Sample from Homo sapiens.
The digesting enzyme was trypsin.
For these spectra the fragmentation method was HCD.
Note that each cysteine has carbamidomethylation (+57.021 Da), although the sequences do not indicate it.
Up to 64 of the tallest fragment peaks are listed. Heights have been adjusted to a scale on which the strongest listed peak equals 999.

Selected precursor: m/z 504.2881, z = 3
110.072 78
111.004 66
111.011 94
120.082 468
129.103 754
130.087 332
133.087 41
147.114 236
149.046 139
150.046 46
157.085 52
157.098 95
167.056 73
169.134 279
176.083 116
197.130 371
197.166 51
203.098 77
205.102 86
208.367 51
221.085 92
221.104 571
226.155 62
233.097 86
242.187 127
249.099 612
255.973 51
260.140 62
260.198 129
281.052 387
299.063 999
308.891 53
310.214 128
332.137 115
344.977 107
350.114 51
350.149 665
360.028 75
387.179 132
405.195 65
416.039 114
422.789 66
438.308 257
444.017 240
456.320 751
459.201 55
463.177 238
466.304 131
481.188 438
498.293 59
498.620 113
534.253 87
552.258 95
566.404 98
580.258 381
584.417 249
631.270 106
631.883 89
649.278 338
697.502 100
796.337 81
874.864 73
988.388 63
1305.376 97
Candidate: (pyro)-QHTMVSFLKPVLK (very strong)
Molecular formula: C71H115N17O17S | Mass error: +3.1 ppm | Protein: Gamma-tubulin complex component 5 (TUBGCP5, Q96RT8) | Protein's organism: Homo sapiens | Measured neutral mass: 1509.842 Da
Peak identities:
- 110.07: imm. H
- 120.08: imm. F
- 129.10: y1-H2O
- 130.09: y1-NH3
- 147.11: y1
- 169.13: PV-CO internal
- 197.13: PV internal
- 205.10: TM-CO internal
- 221.10: a2
- 226.16: KP internal
- 233.10: TM internal
- 242.19: y2-H2O
- 249.10: b2
- 260.20: y2
- 310.21: PVL internal
- 332.14: b3-H2O
- 350.15: b3
- 422.79: y7++
- 438.31: y4-H2O
- 456.32: y4
- 463.18: b4-H2O
- 466.30: y8++
- 481.19: b4
- 580.26: b5
- 584.42: y5
- 631.88: y11++
- 649.28: b6-H2O
- 697.50: y6